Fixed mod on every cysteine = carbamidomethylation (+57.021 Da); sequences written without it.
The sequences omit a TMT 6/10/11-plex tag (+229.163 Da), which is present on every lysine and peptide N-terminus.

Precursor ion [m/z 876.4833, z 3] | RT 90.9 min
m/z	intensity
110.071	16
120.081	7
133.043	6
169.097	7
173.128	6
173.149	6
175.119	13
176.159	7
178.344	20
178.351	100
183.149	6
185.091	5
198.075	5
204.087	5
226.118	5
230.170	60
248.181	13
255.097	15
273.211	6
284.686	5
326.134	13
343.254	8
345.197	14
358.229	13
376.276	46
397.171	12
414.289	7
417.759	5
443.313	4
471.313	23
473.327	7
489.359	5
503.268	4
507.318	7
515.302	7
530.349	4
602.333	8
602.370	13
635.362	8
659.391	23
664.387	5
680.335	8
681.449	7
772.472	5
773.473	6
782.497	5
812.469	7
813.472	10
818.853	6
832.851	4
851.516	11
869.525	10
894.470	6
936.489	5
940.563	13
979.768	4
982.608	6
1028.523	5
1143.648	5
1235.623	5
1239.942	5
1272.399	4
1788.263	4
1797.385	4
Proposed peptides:
1. QLPLTSICLETDSPALGPEK	almost certain
Modified residues: only the fixed ones
Elemental formula: C110[13C]8H197N25[15N]2O37S
Monoisotopic mass: 2626.4293 Da
Intensity explained: 35%
Backbone bonds with an ion: 11 of 19
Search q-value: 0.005
Protein match: Deoxyribonuclease TATDN3 (TATDN3, Q17R31)
Position in protein: 207-226
Organism: Homo sapiens
Observed mass: 2626.428 Da
Ion assignments: 133.043 (C(cam) immonium) | 230.170 (cleaved tag) | 358.229 (b1) | 376.276 (y1) | 443.313 (a2) | 471.313 (b2) | 602.370 (y3) | 659.391 (y4) | 681.449 (b4) | 772.472 (y5) | 782.497 (b5) | 851.516 (b6-18) | 869.525 (b6) | 940.563 (y7) | 982.608 (b7)

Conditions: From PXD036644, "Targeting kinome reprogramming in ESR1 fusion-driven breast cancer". The study's record names Homo sapiens and Mus musculus. Sample conditions: material: patient-derived xenograft tumor; clinical group: ER-positive breast cancer; fraction: 05. enzyme=trypsin. Instrument: LTQ Orbitrap, HCD.